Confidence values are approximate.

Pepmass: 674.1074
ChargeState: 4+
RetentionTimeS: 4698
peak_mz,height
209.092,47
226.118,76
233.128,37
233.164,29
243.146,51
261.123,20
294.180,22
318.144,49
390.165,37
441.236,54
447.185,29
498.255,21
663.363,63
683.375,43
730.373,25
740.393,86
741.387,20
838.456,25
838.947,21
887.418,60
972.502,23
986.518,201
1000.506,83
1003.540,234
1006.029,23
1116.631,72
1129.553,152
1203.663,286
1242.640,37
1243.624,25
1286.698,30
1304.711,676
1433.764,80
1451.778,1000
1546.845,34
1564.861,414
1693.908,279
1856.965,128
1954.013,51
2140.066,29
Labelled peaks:
1451.78 y(12)
1304.71 y(11)
1564.86 y(13)
1203.66 y(10)
1693.91 y(14)
1003.54 y(8)
986.52 y(8)-NH3
1129.55 b(10)
1856.97 y(15)
740.39 b(7)
1000.51 b(9)
1433.76 y(12)-H2O
226.12 b(2)-NH3
1116.63 y(9)
663.36 y(5)
441.24 PTLE internal
243.15 b(2)
1954.01 y(16)
318.14 GPY internal
683.38 b(6)
390.17 PYE internal
233.13 PY-CO internal
1242.64 b(11)
1546.85 y(13)-H2O
1286.70 y(11)-H2O
2140.07 y(18)
447.19 EGPY internal
838.46 y(14)-H2O++
1006.03 y(17)++
498.26 PTLEG internal
838.95 y(14)-NH3++
261.12 PY internal
Potential peptides:
* NKPTLEGPYELFTSIPSRPFFPR: 0.99
Modified residues: none; Elemental formula: C127H189N31O34; Calculated monoisotopic mass: 2692.4013 Da; Bonds covered: 13 of 22; Protein: Mannosyl-oligosaccharide glucosidase (SMACR_02532, A0A8S8ZRW4); Protein positions: 398-420; Order taken from the database: N1-K2, P3-L5, P16-R18, P19-R23

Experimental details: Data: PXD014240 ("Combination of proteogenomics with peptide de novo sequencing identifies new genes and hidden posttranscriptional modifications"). Source species: Sordaria macrospora. Sample details: strain: R19027 (wild type); genotype: wild type; genome: PRJNA391581; material: mycelium; time: 7 days; medium: BMM liquid medium; method: trypsin digestion, pH 8. Enzyme used for proteolysis: trypsin.